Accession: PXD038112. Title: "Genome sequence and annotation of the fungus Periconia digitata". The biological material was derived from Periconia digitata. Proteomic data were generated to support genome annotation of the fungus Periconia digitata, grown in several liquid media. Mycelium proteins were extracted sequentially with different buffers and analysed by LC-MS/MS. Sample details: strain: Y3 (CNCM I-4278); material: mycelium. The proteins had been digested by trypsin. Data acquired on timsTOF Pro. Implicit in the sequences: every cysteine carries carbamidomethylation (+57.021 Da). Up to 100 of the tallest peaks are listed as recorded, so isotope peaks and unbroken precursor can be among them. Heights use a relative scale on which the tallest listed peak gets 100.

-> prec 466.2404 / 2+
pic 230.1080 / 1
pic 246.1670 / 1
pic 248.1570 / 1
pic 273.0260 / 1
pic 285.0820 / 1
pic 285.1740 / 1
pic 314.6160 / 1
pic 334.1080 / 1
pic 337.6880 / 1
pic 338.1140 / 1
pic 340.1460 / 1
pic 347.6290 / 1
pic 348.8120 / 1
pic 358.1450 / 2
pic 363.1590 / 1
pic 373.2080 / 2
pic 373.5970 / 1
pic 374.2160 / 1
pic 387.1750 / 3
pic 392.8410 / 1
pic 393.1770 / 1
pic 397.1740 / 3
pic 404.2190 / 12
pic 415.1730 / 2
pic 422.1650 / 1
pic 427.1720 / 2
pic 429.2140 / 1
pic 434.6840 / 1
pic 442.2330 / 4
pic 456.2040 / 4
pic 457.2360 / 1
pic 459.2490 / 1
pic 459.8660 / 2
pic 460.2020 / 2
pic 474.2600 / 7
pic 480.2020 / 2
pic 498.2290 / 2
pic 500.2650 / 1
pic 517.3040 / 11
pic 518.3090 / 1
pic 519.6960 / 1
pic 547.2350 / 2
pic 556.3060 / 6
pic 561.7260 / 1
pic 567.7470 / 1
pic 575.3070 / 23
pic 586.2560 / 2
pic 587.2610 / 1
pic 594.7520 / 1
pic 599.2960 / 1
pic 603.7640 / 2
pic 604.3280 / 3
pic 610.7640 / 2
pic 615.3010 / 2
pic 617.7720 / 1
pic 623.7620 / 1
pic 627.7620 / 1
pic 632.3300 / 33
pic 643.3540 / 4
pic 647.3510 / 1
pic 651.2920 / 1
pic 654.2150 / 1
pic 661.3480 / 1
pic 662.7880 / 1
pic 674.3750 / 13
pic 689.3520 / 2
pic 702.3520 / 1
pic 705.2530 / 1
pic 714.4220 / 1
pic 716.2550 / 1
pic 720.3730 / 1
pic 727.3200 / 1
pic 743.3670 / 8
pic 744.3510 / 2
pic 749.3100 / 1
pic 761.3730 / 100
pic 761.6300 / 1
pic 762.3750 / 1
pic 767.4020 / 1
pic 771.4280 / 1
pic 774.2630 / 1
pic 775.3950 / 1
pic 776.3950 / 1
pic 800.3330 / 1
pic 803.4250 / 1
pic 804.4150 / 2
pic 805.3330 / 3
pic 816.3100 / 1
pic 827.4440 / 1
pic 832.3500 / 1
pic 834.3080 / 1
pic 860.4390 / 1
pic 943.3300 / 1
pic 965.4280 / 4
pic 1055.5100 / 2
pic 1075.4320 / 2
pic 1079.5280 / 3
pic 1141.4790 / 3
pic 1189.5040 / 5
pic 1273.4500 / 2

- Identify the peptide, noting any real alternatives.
  AVEDLSAAR (confidence 0.99)

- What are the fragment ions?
  404.2190 is y4 | 457.2360 is parent-18^2 | 517.3040 is y5 | 518.3090 is y5 isotope | 632.3300 is y6 | 743.3670 is y7-18 | 744.3510 is y7-17 | 761.3730 is y7 | 762.3750 is y7 isotope | 860.4390 is y8